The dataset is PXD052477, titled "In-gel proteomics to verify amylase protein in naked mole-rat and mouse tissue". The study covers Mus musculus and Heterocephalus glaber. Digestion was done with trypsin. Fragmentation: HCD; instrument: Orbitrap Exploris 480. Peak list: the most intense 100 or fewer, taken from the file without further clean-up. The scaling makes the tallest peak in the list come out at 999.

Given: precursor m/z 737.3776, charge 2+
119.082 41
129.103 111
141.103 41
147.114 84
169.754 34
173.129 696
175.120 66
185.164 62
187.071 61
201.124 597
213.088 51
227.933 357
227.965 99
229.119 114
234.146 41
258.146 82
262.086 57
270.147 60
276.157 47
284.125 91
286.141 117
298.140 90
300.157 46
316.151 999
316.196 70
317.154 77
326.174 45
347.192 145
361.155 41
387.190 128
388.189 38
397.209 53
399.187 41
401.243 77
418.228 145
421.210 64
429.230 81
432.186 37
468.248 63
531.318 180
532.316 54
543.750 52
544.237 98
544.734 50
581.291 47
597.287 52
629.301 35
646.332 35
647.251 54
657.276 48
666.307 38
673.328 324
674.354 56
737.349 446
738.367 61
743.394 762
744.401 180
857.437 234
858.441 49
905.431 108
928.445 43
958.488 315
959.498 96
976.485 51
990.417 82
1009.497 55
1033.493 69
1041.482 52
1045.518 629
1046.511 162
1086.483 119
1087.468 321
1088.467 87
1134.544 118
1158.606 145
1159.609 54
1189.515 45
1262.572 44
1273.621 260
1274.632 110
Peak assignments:
b(3) 316.151
y(7) 743.394
a(2) 173.129
y(10) 1045.518
b(2) 201.124
y(9) 958.488
y(12) 1273.621
y(8) 857.437
y(5) 531.318
y(7) M+1 744.401
y(3) 347.192
y(11) 1158.606
y(4) 418.228
internal LD 229.119
y(1)-H2O 129.103
y(12) M+1 1274.632
y(9) M+1 959.498
b(3)-H2O 298.140
y(1) 147.114
y(2)-H2O 258.146
b(4) 429.230
a(4) 401.243
b(3) M+1 317.154
internal PDLAA 468.248
y(11) M+1 1159.609
y(5) M+1 532.316
internal PDLA 397.209
internal PDLAAE 597.287
internal PD 213.088
y(8) M+1 858.441
y(2) 276.157
internal DLA 300.157
internal PDL 326.174
y(6) 646.332
Leading candidate: SLDLSTNPDLAAEK
Confidence: confident
Chemical formula: C62H104N16O25
Precursor mass error: +3.3 ppm
Explained intensity: 62%
Cleavages seen: 12 of 13
Precursor neutral mass: 1472.741 Da